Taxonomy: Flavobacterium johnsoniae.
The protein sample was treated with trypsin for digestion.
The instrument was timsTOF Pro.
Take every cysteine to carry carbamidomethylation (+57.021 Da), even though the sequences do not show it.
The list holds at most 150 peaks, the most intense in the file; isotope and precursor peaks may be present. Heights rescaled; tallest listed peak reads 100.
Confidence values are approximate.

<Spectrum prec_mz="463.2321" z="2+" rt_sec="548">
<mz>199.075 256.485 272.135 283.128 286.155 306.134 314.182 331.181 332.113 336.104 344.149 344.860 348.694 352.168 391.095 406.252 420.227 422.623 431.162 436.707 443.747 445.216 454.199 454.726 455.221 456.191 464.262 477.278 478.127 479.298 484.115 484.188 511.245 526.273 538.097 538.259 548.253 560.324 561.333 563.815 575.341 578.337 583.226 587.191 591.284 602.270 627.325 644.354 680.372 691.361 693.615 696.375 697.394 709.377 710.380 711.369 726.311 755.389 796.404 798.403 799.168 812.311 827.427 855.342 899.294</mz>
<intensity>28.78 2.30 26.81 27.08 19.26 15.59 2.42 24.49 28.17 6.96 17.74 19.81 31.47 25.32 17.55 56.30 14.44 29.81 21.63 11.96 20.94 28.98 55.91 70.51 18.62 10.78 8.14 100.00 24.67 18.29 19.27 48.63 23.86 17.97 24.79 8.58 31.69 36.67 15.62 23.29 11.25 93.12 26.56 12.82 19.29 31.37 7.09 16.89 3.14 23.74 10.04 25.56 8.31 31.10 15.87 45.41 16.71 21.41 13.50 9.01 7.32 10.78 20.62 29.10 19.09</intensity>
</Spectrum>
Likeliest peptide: ESMTAMKK
Confidence: 99%
Modifications: none | Molecular formula: C37H68N10O13S2 | Monoisotopic mass: 924.4409 Da | Mass error: +9.5 ppm | Cleavages seen: 5 of 7 | Protein: Ketol-acid reductoisomerase (NADP(+)) (ilvC, A5FFY3) | Protein's organism: Flavobacterium johnsoniae
Peak assignments: 406.252 y3 +MKK, 477.278 y4 +A, 578.337 y5 +T, 709.377 y6 +M, 796.404 y7 +S, 560.324 y5-H2O, 691.361 y6-H2O, 199.075 b2-H2O, 431.162 b4-H2O, 331.181 int(AMK), 710.380 y6 iso1